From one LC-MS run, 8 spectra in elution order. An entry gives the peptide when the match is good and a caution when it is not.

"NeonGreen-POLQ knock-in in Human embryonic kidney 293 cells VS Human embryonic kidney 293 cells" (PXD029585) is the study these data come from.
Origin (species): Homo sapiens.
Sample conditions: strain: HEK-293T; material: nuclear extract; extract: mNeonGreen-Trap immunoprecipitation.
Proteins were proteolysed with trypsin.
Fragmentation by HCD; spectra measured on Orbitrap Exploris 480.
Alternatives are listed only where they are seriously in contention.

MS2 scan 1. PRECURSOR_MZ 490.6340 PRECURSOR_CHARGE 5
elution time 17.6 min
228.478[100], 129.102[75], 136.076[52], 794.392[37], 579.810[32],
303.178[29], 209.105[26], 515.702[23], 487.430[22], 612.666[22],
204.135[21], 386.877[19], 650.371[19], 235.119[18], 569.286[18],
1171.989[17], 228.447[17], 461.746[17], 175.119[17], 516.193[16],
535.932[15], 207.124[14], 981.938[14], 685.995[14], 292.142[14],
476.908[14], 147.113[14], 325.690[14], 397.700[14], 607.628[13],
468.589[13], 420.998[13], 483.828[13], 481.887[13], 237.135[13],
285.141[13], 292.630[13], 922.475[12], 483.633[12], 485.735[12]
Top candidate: QEHPHTDSDLMHVKPQHEQR [fairly confident]
Modifications: none
Elemental formula: C102H157N35O34S
Explained intensity: 28%
Organism: Homo sapiens
Precursor neutral mass: 2448.134 Da
Order taken from the database: Q1-H5, T6-M11, H12-V13, P15-Q16, H17-E18
Peaks accounted for: 175.119 y1; 285.141 y4 2+; 303.178 y2; 386.877 y9 3+; 397.700 y6 2+; 461.746 y7 2+; 515.702 b9-NH3 2+; 569.286 y4; 579.810 y9 2+; 607.628 y15 3+; 794.392 y6; 922.475 y7

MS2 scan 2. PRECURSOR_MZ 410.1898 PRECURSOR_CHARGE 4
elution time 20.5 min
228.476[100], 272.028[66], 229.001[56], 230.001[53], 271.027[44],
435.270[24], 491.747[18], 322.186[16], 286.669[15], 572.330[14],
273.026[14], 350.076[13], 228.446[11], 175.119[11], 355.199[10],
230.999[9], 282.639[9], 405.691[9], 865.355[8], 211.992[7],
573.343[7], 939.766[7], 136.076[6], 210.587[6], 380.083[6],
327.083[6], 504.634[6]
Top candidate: HM[Oxidation]YAHSGEHHLFR [confident]
Modifications: oxidation on M2
Elemental formula: C72H100N24O19S
Explained intensity: 24%
Organism: Homo sapiens
Precursor neutral mass: 1636.730 Da
Order taken from the database: H1-H5, S6-E8
Peaks accounted for: 136.076 imm Y; 175.119 y1; 286.669 y4 2+; 322.186 y2; 355.199 y5 2+; 405.691 prec-H2O 4+; 435.270 y3; 491.747 y8 2+; 572.330 y4; 865.355 b8-CH4SO

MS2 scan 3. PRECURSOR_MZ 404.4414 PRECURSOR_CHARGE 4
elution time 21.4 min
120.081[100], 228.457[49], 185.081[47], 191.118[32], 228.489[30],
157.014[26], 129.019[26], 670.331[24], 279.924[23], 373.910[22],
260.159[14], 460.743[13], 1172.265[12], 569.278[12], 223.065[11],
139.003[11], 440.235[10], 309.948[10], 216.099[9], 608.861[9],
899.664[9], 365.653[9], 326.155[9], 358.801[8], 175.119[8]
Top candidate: AFSQNM[Oxidation]HLTEHQR [fairly confident]
Modifications: oxidation on M6
Elemental formula: C67H103N23O22S
Explained intensity: 35%
Organism: Homo sapiens
Precursor neutral mass: 1613.736 Da
Order taken from the database: A1-L8, H11-Q12
Peaks accounted for: 120.081 imm F; 175.119 y1; 191.118 a2; 440.235 y3; 569.278 y4; 670.331 y5

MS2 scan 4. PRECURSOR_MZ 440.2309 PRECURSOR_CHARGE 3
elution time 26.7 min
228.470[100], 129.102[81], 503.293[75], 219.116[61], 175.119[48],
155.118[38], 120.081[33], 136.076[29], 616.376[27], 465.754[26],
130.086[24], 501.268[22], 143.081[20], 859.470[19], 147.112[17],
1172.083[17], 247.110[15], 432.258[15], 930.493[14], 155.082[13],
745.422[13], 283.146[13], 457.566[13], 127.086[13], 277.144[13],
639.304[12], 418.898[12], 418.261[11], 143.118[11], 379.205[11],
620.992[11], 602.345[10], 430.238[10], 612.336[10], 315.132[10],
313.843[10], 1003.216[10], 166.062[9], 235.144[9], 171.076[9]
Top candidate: M[Oxidation]VAAANEIAKER [confident]
Modifications: oxidation on M1
Elemental formula: C54H95N17O19S
Explained intensity: 40%
Organism: Homo sapiens
Precursor neutral mass: 1317.671 Da
Order taken from the database: M1-V2, K10-E11
Peaks accounted for: 175.119 y1; 219.116 a2; 247.110 b2; 315.132 internal ANE; 418.898 prec-CH4SO 3+; 430.238 y7 2+; 432.258 y3; 465.754 y8 2+; 501.268 y9 2+; 503.293 y4; 616.376 y5; 745.422 y6; 859.470 y7; 930.493 y8

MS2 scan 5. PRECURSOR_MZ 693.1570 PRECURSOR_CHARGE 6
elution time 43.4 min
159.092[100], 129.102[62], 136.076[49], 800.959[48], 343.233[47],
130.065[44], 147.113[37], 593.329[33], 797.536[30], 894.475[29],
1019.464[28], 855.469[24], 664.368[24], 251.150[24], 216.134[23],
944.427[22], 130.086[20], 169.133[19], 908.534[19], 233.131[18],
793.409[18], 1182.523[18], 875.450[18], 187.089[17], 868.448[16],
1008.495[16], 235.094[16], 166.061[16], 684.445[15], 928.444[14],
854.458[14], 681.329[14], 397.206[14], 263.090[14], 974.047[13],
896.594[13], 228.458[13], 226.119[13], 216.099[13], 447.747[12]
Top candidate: IHGDKNVQNPEHGESWESQGRTESQWENTEAPVSYK [tentative]
Precursor neutral mass: 4152.898 Da
Peaks accounted for: 129.102 y1-H2O; 130.086 y1-NH3; 136.076 imm Y; 147.113 y1; 159.092 imm W; 251.150 b2; 397.206 y3; 593.329 y5; 664.368 y6; 793.409 y7; 944.427 b25 3+; 1008.495 y9
Another precursor seems to contribute: MMSKPQTSGAYVLNKVPVK (3+), giving 263.090 b2; 343.233 y3; 896.594 y8; 1019.464 b10; 1182.523 b11

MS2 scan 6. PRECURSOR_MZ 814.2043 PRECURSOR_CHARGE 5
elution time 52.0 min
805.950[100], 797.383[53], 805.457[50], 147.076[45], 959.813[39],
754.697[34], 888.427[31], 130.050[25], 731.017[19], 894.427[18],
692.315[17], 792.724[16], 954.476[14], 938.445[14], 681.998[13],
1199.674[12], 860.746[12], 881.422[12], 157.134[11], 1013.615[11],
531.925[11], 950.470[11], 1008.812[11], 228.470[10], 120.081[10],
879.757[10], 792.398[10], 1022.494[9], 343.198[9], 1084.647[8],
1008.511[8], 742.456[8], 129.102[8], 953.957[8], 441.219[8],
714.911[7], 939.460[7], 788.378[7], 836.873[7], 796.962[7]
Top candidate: ALSGPEPAKDNVEDRTPEHFALVPLTESQGPPHSGSGSR [tentative]
Precursor neutral mass: 4065.985 Da
Peaks accounted for: 120.081 imm F; 157.134 a2; 441.219 y9 2+; 531.925 y16 3+; 681.998 b19 3+; 692.315 y14 2+; 731.017 b20 3+; 754.697 b21 3+; 788.378 y16-H2O 2+; 792.398 b22 3+; 797.383 y16 2+; 881.422 y9; 938.445 y10; 953.957 b18 2+; 1022.494 b19 2+

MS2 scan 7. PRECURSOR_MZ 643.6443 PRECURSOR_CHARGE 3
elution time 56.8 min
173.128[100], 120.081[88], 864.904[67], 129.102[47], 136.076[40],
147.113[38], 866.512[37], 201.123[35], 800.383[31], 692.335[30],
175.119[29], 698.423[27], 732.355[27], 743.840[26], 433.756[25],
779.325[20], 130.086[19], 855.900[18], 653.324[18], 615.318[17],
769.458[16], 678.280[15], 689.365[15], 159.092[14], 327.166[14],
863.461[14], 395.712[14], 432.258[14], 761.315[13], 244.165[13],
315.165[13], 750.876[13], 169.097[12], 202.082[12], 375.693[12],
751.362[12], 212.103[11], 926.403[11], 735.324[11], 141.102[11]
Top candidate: TVEICPFSFDSRDKER [fairly confident]
Modifications: none
Elemental formula: C83H129N23O28S
Explained intensity: 46%
Organism: Homo sapiens
Precursor neutral mass: 1927.911 Da
Order taken from the database: T1-V2, P6-D10, S11-D13, K14-E15
Peaks accounted for: 120.081 imm F; 173.128 a2; 175.119 y1; 201.123 b2; 395.712 y6 2+; 432.258 y3; 692.335 y11 2+; 735.324 y12-NH3 2+; 743.840 y12 2+; 800.383 y13 2+; 855.900 y14-H2O 2+; 864.904 y14 2+

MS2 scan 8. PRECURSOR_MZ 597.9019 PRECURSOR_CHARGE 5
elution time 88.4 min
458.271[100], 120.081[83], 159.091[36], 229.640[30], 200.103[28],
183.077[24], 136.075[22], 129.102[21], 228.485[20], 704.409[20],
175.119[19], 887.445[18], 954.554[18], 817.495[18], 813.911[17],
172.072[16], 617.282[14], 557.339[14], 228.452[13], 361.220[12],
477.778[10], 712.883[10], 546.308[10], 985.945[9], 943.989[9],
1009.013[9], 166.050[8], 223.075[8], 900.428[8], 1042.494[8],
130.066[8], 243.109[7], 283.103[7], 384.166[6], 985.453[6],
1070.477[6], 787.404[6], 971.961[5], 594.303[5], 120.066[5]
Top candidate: AQGNAWVDKEIFSDWFHHIFVPSVR [confident]
Modifications: none
Elemental formula: C141H197N37O36
Explained intensity: 73%
Organism: Homo sapiens
Precursor neutral mass: 2984.473 Da
Order taken from the database: A1-Q2, G3-E10, S13-D14, W15-F16, S23-V24
Peaks accounted for: 120.081 imm F; 159.091 imm W; 172.072 internal GN; 175.119 y1; 183.077 b2-NH3; 200.103 b2; 229.640 y4 2+; 243.109 internal GNA; 361.220 y3; 458.271 y4; 477.778 y8 2+; 546.308 y9 2+; 557.339 y5; 594.303 prec-H2O 5+; 704.409 y6; 712.883 y11 2+; 813.911 y13 2+; 817.495 y7; 887.445 y14 2+; 943.989 y15 2+; 954.554 y8